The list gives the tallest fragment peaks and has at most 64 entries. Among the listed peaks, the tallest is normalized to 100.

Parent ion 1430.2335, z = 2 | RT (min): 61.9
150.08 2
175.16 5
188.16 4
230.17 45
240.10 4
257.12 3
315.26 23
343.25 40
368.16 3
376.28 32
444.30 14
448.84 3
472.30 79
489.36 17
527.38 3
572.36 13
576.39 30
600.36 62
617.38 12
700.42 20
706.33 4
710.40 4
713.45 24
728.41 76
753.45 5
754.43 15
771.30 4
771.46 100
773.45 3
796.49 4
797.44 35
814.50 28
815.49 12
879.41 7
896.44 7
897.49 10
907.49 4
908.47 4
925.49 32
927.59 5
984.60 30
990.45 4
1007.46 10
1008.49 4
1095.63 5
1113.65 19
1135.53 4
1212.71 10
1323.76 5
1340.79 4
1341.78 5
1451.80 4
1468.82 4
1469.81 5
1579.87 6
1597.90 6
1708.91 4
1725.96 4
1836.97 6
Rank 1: (+229.16)-LEQQC(+47.98)QQQQQQVEGLTHSLK(+229.16)
ID confidence: fairly high, 90%
Mods: a TMT 6/10/11-plex tag on the N-terminus, trioxidation on C5 and a TMT 6/10/11-plex tag on K20; Monoisotopic mass: 2858.4598 Da; Precursor mass error: -2.6 ppm; Cleavages seen: 17 of 19; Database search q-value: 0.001; Taxon: Mus musculus; Residues the ladder does not order: none
Ion assignments:
| m/z | ion |
|---|---|
| 230.17 | whole tag |
| 257.12 | int. QQ |
| 315.26 | a1 |
| 343.25 | b1 |
| 376.28 | y1 |
| 444.30 | a2 |
| 472.30 | b2 |
| 489.36 | y2 |
| 572.36 | a3 |
| 576.39 | y3 |
| 600.36 | b3 |
| 700.42 | a4 |
| 710.40 | b4-H2O |
| 713.45 | y4 |
| 728.41 | b4 |
| 796.49 | y5-H2O |
| 814.50 | y5 |
| 879.41 | b5 |
| 927.59 | y6 |
| 984.60 | y7 |
| 1007.46 | b6 |
| 1095.63 | y8-H2O |
| 1113.65 | y8 |
| 1135.53 | b7 |
| 1212.71 | y9 |
| 1451.80 | y11-NH3 |
| 1468.82 | y11 |
| 1469.81 | y11 13C |
| 1579.87 | y12-NH3 |

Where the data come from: Species listed for the study: Homo sapiens and Mus musculus. Sample details: method: TMT isobaric labelling, high pH reversed-phase fractionation, nanoLC-MS/MS DDA; fraction: fraction 10. Digested with trypsin. For these spectra the fragmentation method was HCD.